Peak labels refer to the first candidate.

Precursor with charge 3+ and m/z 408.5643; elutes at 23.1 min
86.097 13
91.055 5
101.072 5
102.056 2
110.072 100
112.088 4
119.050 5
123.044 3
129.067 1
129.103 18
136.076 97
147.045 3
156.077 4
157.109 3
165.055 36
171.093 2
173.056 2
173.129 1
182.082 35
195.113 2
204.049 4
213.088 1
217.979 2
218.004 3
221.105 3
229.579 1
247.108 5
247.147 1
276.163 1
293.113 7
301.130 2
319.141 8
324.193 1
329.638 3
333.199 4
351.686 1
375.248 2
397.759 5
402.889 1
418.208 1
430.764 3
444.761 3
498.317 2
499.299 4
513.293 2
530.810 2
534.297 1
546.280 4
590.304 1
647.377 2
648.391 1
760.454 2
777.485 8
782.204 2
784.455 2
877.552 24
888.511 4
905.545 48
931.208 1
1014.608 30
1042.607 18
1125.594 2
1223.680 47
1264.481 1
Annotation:
m/z 182.082: y1 +Y
m/z 319.141: y2 +H
m/z 534.297: y8++
m/z 276.163: b4++
m/z 777.485: b6 +LL
m/z 905.545: b7 +Q
m/z 1042.607: b8 +H
m/z 301.130: y2-H2O
m/z 647.377: b5-NH3
m/z 324.193: b5-NH3++
m/z 760.454: b6-NH3
m/z 888.511: b7-NH3
m/z 444.761: b7-NH3++
m/z 513.293: b8-NH3++
m/z 877.552: a7
m/z 1014.608: a8
m/z 402.889: precursor-NH3+++
m/z 1223.680: precursor
m/z 86.097: immonium L/I
m/z 101.072: immonium Q
m/z 110.072: immonium H
m/z 112.088: immonium R-NH3
m/z 136.076: immonium Y
Putative peptide: RTHRLLQHY
Confidence in the match: very high, 99%
Monoisotopic mass: 1222.6683 Da; Mass error: +2.2 ppm; Cleavages seen: 5 of 8; Protein: POC1 centriolar protein homolog A (POC1A, Q8NBT0); Location: 217-225

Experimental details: The sample is from Homo sapiens. Recorded for this sample: extract: MHC class I immunoprecipitated peptides. Protease digestion: not performed. Data acquired on orbitrap.